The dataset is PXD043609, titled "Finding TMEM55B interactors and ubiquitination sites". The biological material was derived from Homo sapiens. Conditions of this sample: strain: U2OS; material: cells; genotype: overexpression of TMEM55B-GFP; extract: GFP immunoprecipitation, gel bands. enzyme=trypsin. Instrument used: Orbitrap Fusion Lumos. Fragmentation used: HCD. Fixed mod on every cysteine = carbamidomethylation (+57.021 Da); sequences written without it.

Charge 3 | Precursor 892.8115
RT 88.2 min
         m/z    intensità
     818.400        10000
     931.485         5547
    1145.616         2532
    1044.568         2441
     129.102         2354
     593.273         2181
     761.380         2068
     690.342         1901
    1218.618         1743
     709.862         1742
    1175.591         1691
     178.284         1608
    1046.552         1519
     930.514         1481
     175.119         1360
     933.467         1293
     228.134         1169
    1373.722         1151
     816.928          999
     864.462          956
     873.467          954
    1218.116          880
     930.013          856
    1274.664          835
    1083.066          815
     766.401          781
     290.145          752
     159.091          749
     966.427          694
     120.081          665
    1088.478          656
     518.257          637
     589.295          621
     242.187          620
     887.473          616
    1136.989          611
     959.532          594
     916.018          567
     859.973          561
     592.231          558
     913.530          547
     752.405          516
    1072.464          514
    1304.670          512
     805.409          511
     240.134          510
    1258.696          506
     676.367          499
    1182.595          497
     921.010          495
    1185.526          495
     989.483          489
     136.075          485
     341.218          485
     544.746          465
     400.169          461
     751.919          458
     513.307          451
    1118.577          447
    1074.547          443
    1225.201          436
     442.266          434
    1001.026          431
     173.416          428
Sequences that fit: {"KLAEAYEQIEKDLTLLGATAVEDR": "99%"}
Chemical formula: C117H194N30O41 | Precursor error: +4.1 ppm | Cleavages seen: 22 of 23 | Source protein: Phospholipid-transporting ATPase IH (ATP11A, P98196) | Position in protein: 641-664 | Neutral mass: 2675.413 Da
Fragment ions: imm. Y = 136.075, y1 = 175.119, b2 = 242.187, y2 = 290.145, b4 = 442.266, b5 = 513.307, y4 = 518.257, y5 = 589.295, b6 = 676.367, y6 = 690.342, b12^2 = 709.862, y7 = 761.380, b13^2 = 766.401, b7 = 805.409, b14^2 = 816.928, y8 = 818.400, b15-H2O^2 = 864.462, b15^2 = 873.467, b16-H2O^2 = 921.010, b16^2 = 930.013, b16^2 13C = 930.514, y9 = 931.485, b8 = 933.467, y18^2 = 1001.026, y10 = 1044.568, b9 = 1046.552, y11 = 1145.616, b10 = 1175.591, y21^2 = 1182.595, y22^2 = 1218.116, y22^2 13C = 1218.618, y12 = 1258.696, y23^2 = 1274.664, y13 = 1373.722